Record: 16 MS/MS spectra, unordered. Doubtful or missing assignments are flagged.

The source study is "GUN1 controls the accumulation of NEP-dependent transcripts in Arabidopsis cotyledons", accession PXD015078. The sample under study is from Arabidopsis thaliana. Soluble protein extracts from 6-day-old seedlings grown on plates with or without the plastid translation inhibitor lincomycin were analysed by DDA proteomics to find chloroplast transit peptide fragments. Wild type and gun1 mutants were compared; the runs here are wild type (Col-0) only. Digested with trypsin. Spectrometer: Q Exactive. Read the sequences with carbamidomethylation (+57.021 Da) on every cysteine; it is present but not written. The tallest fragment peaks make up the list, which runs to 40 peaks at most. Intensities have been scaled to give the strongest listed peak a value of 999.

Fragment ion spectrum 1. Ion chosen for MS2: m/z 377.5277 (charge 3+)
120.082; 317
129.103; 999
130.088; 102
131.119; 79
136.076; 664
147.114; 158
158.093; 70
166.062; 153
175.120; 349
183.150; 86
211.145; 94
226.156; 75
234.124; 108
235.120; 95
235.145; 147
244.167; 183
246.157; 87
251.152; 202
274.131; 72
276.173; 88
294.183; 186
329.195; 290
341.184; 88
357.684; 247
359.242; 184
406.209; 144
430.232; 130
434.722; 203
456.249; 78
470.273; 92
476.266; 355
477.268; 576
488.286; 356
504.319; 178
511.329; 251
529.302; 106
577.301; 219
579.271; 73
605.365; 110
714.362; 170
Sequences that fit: {"VYGPHFAS(fo)PK": "strong"}
Marked peaks: 147.114 [y1], 244.167 [y2], 430.232 [y4], 577.301 [y5], 714.362 [y6], 357.684 [y6++], 406.209 [y7++], 434.722 [y8++], 129.103 [y1-H2O], 130.088 [y1-NH3], 226.156 [y2-H2O], 341.184 [y3-H2O], 235.145 [a2], 120.082 [Imm-F], 136.076 [Imm-Y]

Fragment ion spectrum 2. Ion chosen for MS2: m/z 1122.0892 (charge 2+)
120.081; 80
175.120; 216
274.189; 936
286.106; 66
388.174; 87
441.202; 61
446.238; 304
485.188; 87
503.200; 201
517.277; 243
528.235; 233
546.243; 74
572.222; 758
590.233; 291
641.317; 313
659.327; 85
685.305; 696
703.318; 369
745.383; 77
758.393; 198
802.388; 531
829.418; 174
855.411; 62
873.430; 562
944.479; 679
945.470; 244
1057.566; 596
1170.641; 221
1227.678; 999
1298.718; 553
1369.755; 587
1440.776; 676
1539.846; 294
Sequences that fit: {"VNM(ox)RADVAATVGQWPVAERR selected as M+1": "moderate"}
Marked peaks: 175.120 [y1], 1298.718 [y11], 1369.755 [y12], 1440.776 [y13], 1539.846 [y14], 703.318 [b6], 802.388 [b7], 873.430 [b8], 944.479 [b9], 685.305 [b6-H2O], 855.411 [b8-H2O]

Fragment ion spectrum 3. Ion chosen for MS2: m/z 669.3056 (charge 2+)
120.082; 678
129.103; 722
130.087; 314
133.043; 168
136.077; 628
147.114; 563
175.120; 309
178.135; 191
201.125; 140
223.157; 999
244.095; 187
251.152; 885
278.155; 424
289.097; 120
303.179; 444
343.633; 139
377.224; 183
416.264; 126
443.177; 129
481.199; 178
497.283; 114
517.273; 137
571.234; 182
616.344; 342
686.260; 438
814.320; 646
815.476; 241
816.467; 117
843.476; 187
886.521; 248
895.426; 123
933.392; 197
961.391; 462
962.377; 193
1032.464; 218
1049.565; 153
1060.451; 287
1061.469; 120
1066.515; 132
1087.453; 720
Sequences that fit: not identified

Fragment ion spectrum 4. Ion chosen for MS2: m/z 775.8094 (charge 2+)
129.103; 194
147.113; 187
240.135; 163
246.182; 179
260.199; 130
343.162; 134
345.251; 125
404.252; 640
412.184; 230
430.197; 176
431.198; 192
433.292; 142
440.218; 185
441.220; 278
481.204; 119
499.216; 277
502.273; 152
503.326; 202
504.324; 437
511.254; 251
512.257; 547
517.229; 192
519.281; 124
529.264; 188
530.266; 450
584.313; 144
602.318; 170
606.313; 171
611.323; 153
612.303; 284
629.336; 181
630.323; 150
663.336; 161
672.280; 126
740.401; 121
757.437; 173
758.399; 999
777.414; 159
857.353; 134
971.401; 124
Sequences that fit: {"AMTEM(ox)NGQYCSSR": "moderate"}
Marked peaks: 672.280 [y5], 857.353 [y7], 971.401 [y8]

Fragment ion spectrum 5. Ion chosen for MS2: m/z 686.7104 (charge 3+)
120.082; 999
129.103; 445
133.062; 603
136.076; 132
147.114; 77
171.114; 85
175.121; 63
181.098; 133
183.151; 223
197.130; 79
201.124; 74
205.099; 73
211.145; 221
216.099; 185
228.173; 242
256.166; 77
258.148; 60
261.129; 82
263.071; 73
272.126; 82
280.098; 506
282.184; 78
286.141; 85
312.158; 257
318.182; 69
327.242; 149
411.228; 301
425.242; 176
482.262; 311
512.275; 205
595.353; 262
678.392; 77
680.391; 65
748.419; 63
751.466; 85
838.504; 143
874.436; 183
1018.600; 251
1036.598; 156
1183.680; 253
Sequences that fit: {"VKVPVDISPTFPLAEALM(ox)N selected as M+1": "strong"}
Marked peaks: 133.062 [y1], 280.098 [y2], 874.436 [y8], 228.173 [b2], 327.242 [b3], 751.466 [b7], 838.504 [b8], 1036.598 [b10], 1183.680 [b11], 216.099 [y2-CH4SO], 263.071 [y2-NH3], 211.145 [b2-NH3], 1018.600 [b10-H2O], 197.130 [int. VP], 201.124 [int. IS], 261.129 [int. LM(ox)], 272.126 [int. AEA], 282.184 [int. PLA], 286.141 [int. SPT], 312.158 [int. PVD], 411.228 [int. VPVD], 425.242 [int. PVDI], 482.262 [int. PLAEA], 512.275 [int. PVDIS], 595.353 [int. PLAEAL], 120.082 [Imm-F]

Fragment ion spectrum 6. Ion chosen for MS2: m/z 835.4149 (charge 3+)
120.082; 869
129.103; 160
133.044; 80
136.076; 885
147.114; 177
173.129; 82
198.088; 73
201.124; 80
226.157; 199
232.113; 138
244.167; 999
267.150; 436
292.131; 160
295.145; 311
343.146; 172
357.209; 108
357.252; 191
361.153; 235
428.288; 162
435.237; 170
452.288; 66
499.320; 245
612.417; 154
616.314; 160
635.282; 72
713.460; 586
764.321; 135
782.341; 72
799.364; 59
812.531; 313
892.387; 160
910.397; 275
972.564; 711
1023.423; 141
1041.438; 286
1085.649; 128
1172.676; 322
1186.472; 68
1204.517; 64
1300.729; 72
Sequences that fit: {"FFEGTAEQMYQSLCVTLAALPK": "very strong"}
Marked peaks: 147.114 [y1], 244.167 [y2], 357.252 [y3], 428.288 [y4], 499.320 [y5], 612.417 [y6], 713.460 [y7], 812.531 [y8], 972.564 [y9], 1085.649 [y10], 1172.676 [y11], 1300.729 [y12], 295.145 [b2], 782.341 [b7], 910.397 [b8], 1041.438 [b9], 1204.517 [b10], 129.103 [y1-H2O], 226.157 [y2-H2O], 635.282 [b6-H2O], 764.321 [b7-H2O], 892.387 [b8-H2O], 1023.423 [b9-H2O], 1186.472 [b10-H2O], 267.150 [a2], 173.129 [int. SL-CO], 201.124 [int. SL], 292.131 [int. YQ], 120.082 [Imm-F], 133.044 [Imm-C(cam)], 136.076 [Imm-Y]

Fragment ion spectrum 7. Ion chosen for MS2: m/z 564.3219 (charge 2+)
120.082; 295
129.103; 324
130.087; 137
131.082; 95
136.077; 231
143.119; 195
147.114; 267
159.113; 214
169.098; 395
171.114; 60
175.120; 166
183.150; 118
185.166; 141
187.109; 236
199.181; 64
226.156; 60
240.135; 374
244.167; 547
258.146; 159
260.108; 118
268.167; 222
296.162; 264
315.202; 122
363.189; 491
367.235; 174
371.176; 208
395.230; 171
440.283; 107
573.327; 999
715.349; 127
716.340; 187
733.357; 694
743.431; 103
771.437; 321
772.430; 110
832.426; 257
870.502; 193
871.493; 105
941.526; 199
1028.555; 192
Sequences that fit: {"VSAVDLS(fo)LAPK": "moderate"}
Marked peaks: 147.114 [y1], 244.167 [y2], 315.202 [y3], 771.437 [y7], 870.502 [y8], 941.526 [y9], 1028.555 [y10], 187.109 [b2], 258.146 [b3], 129.103 [y1-H2O], 130.087 [y1-NH3], 226.156 [y2-H2O], 169.098 [b2-H2O], 240.135 [b3-H2O], 159.113 [a2]

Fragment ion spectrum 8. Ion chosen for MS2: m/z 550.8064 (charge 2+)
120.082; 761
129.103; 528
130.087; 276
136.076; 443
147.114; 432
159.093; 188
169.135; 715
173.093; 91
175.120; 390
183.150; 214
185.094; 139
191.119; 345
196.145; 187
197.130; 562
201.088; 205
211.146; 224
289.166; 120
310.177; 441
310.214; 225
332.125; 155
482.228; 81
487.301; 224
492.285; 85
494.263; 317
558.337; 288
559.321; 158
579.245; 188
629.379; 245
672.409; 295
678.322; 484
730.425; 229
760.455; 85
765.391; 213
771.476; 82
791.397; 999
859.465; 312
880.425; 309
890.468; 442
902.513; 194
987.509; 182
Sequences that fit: {"IPVLVD(-h2o)GDYK": "strong"}
Marked peaks: 147.114 [y1], 310.177 [y2], 482.228 [y4], 579.245 [y5], 678.322 [y6], 791.397 [y7], 890.468 [y8], 987.509 [y9], 494.263 [y9++], 211.146 [b2], 310.214 [b3], 129.103 [y1-H2O], 130.087 [y1-NH3], 183.150 [a2], 169.135 [int. PV-CO], 197.130 [int. PV], 136.076 [Imm-Y]

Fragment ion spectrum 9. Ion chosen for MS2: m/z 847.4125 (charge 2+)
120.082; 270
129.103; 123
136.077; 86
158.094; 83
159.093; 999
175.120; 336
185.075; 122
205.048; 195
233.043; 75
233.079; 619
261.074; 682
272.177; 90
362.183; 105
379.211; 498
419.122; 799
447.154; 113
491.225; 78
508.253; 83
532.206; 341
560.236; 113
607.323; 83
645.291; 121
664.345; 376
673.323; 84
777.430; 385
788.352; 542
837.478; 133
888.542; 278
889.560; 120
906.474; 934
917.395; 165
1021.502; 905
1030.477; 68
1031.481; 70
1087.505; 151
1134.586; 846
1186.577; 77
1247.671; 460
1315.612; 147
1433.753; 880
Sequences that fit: unidentified

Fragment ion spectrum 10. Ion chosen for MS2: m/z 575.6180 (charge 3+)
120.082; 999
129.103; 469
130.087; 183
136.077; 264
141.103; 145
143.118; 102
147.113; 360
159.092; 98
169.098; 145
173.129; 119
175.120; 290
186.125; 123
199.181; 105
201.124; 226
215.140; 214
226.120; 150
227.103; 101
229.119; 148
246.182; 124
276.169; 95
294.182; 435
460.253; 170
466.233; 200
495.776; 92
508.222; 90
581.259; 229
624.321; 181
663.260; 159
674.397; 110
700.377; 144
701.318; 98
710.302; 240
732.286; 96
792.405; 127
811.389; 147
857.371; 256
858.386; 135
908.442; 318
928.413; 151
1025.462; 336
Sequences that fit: {"LDATANDIPSDTFDVK selected as M+3": "strong"}
Marked peaks: 147.113 [y1], 246.182 [y2], 811.389 [y7], 908.442 [y8], 229.119 [b2], 701.318 [b7], 129.103 [y1-H2O], 130.087 [y1-NH3], 201.124 [a2], 120.082 [Imm-F]

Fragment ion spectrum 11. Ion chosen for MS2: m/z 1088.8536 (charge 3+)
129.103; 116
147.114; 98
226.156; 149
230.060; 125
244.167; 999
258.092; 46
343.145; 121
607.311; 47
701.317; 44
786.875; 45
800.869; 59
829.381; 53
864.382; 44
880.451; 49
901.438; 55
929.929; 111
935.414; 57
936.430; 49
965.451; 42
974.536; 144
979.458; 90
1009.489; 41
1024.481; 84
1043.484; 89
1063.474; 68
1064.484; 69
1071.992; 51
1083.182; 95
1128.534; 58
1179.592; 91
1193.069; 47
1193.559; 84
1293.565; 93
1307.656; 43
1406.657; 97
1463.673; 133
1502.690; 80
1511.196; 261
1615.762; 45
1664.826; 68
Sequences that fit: none found

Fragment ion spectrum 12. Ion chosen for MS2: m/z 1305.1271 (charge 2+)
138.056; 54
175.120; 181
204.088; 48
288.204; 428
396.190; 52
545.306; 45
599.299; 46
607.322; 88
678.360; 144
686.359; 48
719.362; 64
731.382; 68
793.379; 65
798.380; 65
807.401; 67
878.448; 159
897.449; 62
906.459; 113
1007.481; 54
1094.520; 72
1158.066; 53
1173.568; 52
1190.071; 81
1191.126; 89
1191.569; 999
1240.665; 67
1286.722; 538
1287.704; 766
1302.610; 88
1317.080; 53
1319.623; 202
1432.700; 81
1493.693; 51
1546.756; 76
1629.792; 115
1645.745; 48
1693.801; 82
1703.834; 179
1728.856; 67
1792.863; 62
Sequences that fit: {"AGTPSPTGFVM(ox)NLQPSEAEAGFDIR selected as M+1": "very strong"}
Marked peaks: 175.120 [y1], 288.204 [y2], 607.322 [y5], 678.360 [y6], 807.401 [y7], 878.448 [y8], 1007.481 [y9], 1094.520 [y10], 1191.569 [y11], 1319.623 [y12], 1432.700 [y13], 1546.756 [y14], 1693.801 [y15], 1792.863 [y16], 1190.071 [y22++], 1173.568 [y11-H2O], 1302.610 [y12-NH3], 1629.792 [y15-CH4SO], 1728.856 [y16-CH4SO], 1158.066 [y22-CH4SO++], 396.190 [b5-H2O], 798.380 [b9-H2O], 897.449 [b10-H2O]

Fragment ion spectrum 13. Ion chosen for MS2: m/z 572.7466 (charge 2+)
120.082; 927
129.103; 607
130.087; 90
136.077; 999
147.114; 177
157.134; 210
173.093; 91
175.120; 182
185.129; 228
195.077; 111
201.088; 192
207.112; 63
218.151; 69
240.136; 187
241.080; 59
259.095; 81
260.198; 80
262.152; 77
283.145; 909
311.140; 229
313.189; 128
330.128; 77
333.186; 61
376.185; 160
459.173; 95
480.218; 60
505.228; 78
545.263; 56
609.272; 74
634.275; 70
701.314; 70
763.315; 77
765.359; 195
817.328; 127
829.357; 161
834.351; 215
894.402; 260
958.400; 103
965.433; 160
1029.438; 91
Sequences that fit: {"FYAEEEKND": "very strong"}
Marked peaks: 376.185 [y3], 505.228 [y4], 634.275 [y5], 763.315 [y6], 834.351 [y7], 311.140 [b2], 817.328 [y7-NH3], 283.145 [a2], 173.093 [int. AE-CO], 201.088 [int. AE], 259.095 [int. EE], 459.173 [int. AEEE], 120.082 [Imm-F], 136.077 [Imm-Y]

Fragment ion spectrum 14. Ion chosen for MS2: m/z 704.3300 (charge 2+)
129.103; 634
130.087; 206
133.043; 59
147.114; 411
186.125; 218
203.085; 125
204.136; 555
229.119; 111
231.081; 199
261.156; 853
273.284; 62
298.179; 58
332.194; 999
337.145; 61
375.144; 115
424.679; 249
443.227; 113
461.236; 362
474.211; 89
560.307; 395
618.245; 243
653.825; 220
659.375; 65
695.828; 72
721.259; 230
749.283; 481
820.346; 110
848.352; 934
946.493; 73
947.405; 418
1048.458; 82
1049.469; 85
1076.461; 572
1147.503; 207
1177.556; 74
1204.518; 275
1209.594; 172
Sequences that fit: {"M(ox)T(-h2o)LCNMVVEAGGK": "strong"}
Marked peaks: 147.114 [y1], 204.136 [y2], 261.156 [y3], 332.194 [y4], 461.236 [y5], 560.307 [y6], 659.375 [y7], 1177.556 [y11], 231.081 [b2], 618.245 [b5], 749.283 [b6], 848.352 [b7], 947.405 [b8], 1076.461 [b9], 1147.503 [b10], 1204.518 [b11], 129.103 [y1-H2O], 130.087 [y1-NH3], 186.125 [y2-H2O], 443.227 [y5-H2O], 203.085 [a2], 229.119 [int. VE], 133.043 [Imm-C(cam)]

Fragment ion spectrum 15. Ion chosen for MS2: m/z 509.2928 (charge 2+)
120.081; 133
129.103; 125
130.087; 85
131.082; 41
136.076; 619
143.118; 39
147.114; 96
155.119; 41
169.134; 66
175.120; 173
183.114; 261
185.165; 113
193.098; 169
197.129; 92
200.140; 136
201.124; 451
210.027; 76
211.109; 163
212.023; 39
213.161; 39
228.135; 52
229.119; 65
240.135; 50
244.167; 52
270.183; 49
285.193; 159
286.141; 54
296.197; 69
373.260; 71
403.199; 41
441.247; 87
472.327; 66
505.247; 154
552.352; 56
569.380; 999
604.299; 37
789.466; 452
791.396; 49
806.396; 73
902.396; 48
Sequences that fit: {"EVGYPVVVR": "very strong"}
Marked peaks: 175.120 [y1], 373.260 [y3], 472.327 [y4], 569.380 [y5], 285.193 [y5++], 789.466 [y7], 229.119 [b2], 286.141 [b3], 552.352 [y5-NH3], 211.109 [b2-H2O], 201.124 [a2], 169.134 [int. PV-CO], 197.129 [int. PV], 296.197 [int. PVV], 136.076 [Imm-Y]

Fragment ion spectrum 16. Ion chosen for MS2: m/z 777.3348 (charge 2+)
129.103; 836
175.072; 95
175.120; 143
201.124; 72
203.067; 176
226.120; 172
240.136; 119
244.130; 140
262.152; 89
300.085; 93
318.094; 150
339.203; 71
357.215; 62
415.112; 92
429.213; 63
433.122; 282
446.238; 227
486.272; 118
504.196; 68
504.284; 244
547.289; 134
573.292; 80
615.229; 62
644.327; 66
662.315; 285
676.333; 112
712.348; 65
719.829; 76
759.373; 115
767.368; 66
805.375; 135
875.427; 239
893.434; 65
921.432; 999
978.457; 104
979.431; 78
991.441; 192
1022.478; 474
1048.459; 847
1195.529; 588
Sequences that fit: {"DSDDVTPSS(fo)SSSSVR": "very weak", "DSDDVTPS(fo)SSSSSVR": "very weak", "DSDDVTPSSS(fo)SSSVR": "very weak", "DSDDVTPSSSS(fo)SSVR": "very weak"}
Marked peaks (best match): 175.120 [y1], 921.432 [y9], 1022.478 [y10], 203.067 [b2], 318.094 [b3], 433.122 [b4], 300.085 [b3-H2O], 415.112 [b4-H2O], 615.229 [b6-H2O], 175.072 [a2]